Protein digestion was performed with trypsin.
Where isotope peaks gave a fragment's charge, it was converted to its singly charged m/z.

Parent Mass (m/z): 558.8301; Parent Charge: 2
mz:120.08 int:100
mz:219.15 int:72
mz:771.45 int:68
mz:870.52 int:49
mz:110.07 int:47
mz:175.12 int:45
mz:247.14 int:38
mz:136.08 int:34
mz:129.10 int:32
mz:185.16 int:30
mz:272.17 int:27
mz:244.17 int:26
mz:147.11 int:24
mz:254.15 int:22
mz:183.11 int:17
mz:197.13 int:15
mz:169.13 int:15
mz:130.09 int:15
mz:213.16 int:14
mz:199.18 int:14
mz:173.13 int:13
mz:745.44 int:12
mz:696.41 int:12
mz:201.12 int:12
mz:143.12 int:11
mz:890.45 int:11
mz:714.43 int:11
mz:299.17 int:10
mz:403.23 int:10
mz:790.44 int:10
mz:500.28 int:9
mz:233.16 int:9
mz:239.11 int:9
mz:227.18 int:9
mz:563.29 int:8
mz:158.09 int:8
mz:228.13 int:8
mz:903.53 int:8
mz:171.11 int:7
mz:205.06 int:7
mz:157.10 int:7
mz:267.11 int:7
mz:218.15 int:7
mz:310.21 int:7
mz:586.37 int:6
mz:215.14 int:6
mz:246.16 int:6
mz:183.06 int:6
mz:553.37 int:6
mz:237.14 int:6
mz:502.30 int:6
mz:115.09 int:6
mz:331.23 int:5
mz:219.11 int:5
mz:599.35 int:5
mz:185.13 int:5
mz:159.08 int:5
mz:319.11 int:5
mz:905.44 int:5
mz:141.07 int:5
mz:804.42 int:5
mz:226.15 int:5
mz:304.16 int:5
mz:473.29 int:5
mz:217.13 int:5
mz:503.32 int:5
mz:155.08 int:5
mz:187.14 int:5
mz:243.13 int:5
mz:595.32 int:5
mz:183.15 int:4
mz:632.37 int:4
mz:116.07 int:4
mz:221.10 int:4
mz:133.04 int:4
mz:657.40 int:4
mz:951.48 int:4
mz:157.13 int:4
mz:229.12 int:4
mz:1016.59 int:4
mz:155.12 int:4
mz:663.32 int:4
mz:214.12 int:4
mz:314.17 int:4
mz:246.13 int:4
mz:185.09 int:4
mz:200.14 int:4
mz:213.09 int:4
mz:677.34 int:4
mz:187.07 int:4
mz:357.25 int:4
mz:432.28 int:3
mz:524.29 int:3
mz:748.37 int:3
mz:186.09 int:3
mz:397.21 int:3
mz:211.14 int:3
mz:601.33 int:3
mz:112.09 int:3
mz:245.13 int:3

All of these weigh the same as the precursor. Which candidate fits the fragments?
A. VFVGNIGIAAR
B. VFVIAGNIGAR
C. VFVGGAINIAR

It's C: VFVGGAINIAR.

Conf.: 0.99
Ion assignments:
112.09  imm R-NH3
120.08  imm F
158.09  y1-NH3
175.12  y1
186.09  internal GGA
214.12  internal VGG
219.15  a2
246.16  y2
247.14  b2
299.17  internal AIN
403.23  b4
473.29  y4
586.37  y5
657.40  y6
714.43  y7
771.45  y8
870.52  y9